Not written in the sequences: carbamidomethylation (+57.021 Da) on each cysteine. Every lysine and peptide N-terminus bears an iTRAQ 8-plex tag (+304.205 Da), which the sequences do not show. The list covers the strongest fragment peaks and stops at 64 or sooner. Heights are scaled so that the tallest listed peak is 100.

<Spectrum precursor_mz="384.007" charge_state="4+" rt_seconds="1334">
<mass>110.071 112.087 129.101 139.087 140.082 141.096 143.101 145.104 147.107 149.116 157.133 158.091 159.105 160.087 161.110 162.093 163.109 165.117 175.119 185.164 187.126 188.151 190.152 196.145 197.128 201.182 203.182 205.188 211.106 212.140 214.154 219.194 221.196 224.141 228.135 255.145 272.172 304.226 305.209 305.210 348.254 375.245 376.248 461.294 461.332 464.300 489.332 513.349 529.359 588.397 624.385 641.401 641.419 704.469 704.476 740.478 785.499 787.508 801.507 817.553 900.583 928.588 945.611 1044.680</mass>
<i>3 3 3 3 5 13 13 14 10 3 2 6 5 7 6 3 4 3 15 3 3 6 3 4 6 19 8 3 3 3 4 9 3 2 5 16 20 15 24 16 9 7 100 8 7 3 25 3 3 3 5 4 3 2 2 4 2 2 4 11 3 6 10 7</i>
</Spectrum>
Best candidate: AIVQLKPR
How sure: firm
Lower-ranked matches: none
Molecular formula: C56[13C]14H125N19[15N]2O16 | Explained intensity: 48% | Bond coverage: 7 of 7 | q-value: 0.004 | Protein match: Plectin (Plec, Q9QXS1) | Residues: 935-942 | Species: Mus musculus | Observed mass: 1531.999 Da
Peak labels: [(112.087, "immonium R-NH3"), (158.091, "y1-NH3"), (175.119, "y1"), (228.135, "internal VQ"), (255.145, "y2-NH3"), (272.172, "y2"), (305.210, "whole tag"), (348.254, "a1"), (376.248, "b1"), (489.332, "b2"), (588.397, "b3"), (704.469, "y3"), (817.553, "y4"), (928.588, "y5-NH3"), (945.611, "y5"), (1044.680, "y6")]

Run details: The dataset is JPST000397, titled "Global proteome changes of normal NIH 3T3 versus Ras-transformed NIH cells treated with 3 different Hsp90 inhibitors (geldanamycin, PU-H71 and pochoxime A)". Origin (species): Mus musculus. Sample details: material: cultured fibroblast cells; time: 24 h treatment; medium: DMEM with 10% fetal bovine serum; mixed in run: normal NIH-3T3 and Ras-transformed NIH-3T3 cells treated with vehicle (DMSO), geldanamycin, PU-H71 or pochoxime A. Enzyme used for proteolysis: trypsin. The instrument was TripleTOF 5600.